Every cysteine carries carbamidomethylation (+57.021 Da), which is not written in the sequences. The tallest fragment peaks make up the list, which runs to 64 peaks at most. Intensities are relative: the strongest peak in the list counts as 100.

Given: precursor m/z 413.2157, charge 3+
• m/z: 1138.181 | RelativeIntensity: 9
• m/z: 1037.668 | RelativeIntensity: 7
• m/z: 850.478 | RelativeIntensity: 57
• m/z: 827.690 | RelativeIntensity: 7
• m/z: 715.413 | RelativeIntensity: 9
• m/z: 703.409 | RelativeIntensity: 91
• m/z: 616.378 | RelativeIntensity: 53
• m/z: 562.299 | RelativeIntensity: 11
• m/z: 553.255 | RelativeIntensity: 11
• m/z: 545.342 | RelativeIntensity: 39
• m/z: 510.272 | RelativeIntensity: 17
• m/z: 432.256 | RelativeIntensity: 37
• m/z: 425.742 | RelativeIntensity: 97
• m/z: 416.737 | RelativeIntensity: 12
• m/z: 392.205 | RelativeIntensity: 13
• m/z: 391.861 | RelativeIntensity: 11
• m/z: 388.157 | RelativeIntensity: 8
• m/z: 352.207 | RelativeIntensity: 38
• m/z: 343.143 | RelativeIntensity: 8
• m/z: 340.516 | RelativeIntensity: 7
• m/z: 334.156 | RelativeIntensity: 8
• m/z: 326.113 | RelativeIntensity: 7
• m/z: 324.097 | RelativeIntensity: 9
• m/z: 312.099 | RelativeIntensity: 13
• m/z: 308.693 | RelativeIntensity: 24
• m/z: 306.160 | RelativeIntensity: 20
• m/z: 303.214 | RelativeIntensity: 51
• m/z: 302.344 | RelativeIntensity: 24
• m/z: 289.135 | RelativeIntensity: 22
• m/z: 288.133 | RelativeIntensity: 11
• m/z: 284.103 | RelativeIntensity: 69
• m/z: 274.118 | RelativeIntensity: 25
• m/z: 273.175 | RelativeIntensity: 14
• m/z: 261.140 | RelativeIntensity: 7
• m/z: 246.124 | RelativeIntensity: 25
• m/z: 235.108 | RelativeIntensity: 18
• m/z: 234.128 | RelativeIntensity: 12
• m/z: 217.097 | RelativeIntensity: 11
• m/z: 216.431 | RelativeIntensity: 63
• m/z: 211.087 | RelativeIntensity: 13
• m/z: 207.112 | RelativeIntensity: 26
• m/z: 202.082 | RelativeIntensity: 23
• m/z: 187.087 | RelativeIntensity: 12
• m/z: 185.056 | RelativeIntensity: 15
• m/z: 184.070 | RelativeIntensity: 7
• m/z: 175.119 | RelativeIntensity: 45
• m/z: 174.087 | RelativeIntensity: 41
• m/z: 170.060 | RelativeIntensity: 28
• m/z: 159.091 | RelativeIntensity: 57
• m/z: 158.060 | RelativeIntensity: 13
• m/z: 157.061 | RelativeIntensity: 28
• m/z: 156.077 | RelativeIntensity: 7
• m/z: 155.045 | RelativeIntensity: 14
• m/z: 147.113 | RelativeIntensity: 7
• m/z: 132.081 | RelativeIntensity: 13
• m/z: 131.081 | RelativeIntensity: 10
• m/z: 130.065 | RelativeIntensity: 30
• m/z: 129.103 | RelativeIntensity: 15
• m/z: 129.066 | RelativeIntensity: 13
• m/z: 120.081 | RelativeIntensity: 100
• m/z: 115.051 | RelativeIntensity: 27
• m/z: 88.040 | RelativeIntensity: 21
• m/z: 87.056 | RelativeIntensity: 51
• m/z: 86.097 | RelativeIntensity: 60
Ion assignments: 120.081: F immonium; 425.742: y7²⁺; 703.409: y6; 86.097: L/I immonium; 850.478: y7; 159.091: W immonium; 616.378: y5; 87.056: a1; 303.214: y2; 175.119: y1; 174.087: a2; 545.342: y4; 352.207: y6²⁺; 432.256: y3; 207.112: internal FS-CO; 246.124: internal SW-CO; 274.118: internal SW; 308.693: y5²⁺; 202.082: b2; 306.160: internal WF-CO; 235.108: internal FS; 510.272: y8-NH3²⁺; 185.056: b2-NH3; 273.175: y4²⁺; 416.737: y7-H2O²⁺; 562.299: y9²⁺; 217.097: internal FS-H2O; 334.156: internal WF; 388.157: b3; 184.070: b2-H2O
Proposed sequence: NSWFSAIEKR
Match confidence: firm
Mods: none; Elemental formula: C56H84N16O16; Calculated mass: 1236.6251 Da; Precursor mass error: +0.1 ppm; Share of listed intensity explained: 65%; Protein: Protein 21.1 (QR46_3980, A0A132NQP7); Species: Giardia duodenalis; Observed mass: 1236.625 Da

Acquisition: Species of origin: Giardia duodenalis assemblage B. Trophozoite pellets lysed in 8 M urea, reduced, alkylated, acetone precipitated, trypsin digested; 500 ng injected in triplicate on EASY-nLC 1000 C18 60 min gradient, Q Exactive HF, top-15 data-dependent acquisition. Recorded for this sample: strain: WBC6; material: trophozoites; genotype: wild type (untransfected); medium: modified TYI-S-33. Peptides were produced with trypsin as the protease. The fragmentation method was HCD, and the measurements were made on Q Exactive HF.